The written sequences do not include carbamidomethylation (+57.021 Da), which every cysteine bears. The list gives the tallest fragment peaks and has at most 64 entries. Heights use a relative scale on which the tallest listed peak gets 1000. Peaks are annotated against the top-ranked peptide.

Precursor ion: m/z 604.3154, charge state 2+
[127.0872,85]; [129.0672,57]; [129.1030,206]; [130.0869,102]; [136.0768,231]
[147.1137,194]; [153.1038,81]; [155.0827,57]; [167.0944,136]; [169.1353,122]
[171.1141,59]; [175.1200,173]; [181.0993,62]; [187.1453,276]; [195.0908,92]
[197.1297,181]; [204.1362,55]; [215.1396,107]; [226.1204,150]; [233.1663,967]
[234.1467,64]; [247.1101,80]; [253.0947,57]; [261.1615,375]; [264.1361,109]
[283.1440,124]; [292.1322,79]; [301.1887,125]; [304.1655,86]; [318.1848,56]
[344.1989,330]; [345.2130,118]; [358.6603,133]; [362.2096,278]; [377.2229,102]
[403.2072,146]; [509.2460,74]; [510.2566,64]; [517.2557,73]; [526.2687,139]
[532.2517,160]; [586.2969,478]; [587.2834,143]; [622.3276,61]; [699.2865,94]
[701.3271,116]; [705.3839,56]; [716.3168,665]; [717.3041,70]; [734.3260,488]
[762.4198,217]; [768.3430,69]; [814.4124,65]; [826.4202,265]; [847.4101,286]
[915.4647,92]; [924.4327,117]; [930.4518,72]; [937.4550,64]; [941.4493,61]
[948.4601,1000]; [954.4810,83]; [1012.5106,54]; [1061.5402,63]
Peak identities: 129.1030 -> a2; 130.0869 -> y1-NH3; 147.1137 -> y1; 234.1467 -> y2; 283.1440 -> int(GPQ); 318.1848 -> int(GFL); 344.1989 -> y4-H2O; 362.2096 -> y4; 509.2460 -> y5; 526.2687 -> y10 2+; 586.2969 -> b6; 622.3276 -> y6; 762.4198 -> y8-CH4SO; 826.4202 -> y8; 937.4550 -> y9-NH3; 954.4810 -> y9
Proposed sequence: VGPQGFLM[Oxidation]GASK
Reliability: 0.99
Theoretical neutral mass: 1206.6067 Da; Explained intensity: 25%; Bonds covered: 8 of 11; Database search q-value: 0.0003; Organism: Bombyx mori; Order taken from the database: V1-G2, G5-F6, G9-A10

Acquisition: The sample is from Bombyx mori. Cryo-milled whole animals lysed in LDS/DTT, short NuPAGE gel run, in-gel trypsin digestion, C18 StageTips; 50 cm C18 nanoLC, Orbitrap Exploris 480, positive mode, top-20 DDA; MaxQuant LFQ. Recorded for this sample: material: whole animal; time: egg, freshly laid (white); stage: egg. Proteins were subjected to digestion with trypsin. Run on Orbitrap Exploris 480, fragmented with HCD.